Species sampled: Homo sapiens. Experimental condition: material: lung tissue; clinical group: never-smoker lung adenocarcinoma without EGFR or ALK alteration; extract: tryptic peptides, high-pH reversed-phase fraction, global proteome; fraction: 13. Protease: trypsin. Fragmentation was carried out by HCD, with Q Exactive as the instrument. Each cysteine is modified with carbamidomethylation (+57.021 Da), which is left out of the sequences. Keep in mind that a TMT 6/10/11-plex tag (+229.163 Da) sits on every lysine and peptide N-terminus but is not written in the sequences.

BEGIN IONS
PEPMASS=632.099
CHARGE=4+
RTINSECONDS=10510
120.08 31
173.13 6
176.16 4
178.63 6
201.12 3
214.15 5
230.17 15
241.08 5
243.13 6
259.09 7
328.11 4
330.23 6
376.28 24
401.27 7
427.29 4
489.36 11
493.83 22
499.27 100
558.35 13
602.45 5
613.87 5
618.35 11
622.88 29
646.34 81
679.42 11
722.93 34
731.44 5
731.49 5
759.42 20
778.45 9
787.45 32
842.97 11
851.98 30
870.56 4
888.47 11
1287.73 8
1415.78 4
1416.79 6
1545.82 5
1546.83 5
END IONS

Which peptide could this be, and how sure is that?
M[Oxidation]ADFLEESIEEVRELIK
Match confidence: fairly confident, 90%

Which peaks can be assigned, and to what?
376.28 is y1 +K; 489.36 is y2 +I; 602.45 is y3 +L; 731.49 is y4 +E; 493.83 is y6++ +VR; 558.35 is y7++ +E; 622.88 is y8++ +E; 679.42 is y9++ +I; 722.93 is y10++ +S; 787.45 is y11++ +E; 851.98 is y12++ +E; 870.56 is y5-NH3; 613.87 is y8-H2O++; 778.45 is y11-H2O++; 842.97 is y12-H2O++; 499.27 is b3-CH4SO; 646.34 is b4-CH4SO; 759.42 is b5-CH4SO; 888.47 is b6-CH4SO; 173.13 is int SI-CO; 201.12 is int SI; 241.08 is int EE-H2O; 243.13 is int LE; 259.09 is int EE; 120.08 is Imm-F; 230.17 is cleaved tag